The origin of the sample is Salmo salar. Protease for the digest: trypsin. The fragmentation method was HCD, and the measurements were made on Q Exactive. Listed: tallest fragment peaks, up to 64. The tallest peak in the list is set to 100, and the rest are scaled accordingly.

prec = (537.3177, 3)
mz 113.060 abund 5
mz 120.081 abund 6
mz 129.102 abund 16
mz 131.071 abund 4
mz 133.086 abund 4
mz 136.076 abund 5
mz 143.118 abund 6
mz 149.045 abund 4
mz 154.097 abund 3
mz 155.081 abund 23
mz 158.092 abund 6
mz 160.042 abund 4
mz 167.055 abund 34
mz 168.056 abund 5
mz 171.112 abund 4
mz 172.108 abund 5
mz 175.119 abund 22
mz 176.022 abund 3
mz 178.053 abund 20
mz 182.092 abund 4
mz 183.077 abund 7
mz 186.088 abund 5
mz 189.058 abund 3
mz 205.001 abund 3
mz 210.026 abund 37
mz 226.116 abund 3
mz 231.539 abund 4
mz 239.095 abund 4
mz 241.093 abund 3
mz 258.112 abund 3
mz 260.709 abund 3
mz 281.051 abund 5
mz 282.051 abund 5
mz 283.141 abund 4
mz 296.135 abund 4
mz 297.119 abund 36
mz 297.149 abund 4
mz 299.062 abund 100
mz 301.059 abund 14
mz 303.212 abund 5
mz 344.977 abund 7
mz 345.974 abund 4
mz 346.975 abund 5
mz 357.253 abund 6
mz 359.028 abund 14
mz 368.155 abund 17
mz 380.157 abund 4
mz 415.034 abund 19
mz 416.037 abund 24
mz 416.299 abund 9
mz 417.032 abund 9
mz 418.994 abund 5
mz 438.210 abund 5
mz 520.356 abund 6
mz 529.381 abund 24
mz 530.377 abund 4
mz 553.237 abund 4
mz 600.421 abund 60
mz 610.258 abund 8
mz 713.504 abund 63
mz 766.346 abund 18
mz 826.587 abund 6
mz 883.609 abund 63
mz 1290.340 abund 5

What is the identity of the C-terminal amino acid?
The residue is arginine (R).

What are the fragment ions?
y1 +R 175.12, y2 +K 303.21, y3 +L 416.30, y4 +L 529.38, y5 +A 600.42, y6 +I 713.50, y6++ 357.25, y7 +I 826.59, y8 +G 883.61, y10++ +GV 520.36, y1-NH3 158.09, b2-H2O 182.09, b2-NH3 183.08, b3-H2O 296.14, b3-NH3 297.12, b4-NH3 368.16, b5-H2O 438.21, b6-H2O 553.24, b7-H2O 610.26, b9-H2O 766.35, a2 172.11, internal-GI-CO 143.12, internal-GI 171.11, internal-AN 186.09

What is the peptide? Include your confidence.
QANAADGVGIIALLKR
Probability correct: 99%

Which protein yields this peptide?
ADP-sugar pyrophosphatase (NUDT5, B9ENC1), residues 51 to 66.

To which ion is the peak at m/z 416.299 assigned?
Assignment for m/z 416.299: y3, i.e. the last 3 residues (LKR), charge 1+.

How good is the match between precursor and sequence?
m/z (calc) = 537.3177; error = +0.1 ppm.

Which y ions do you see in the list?
y1, y2, y3, y4, y5, y6, y7, y8 and y10.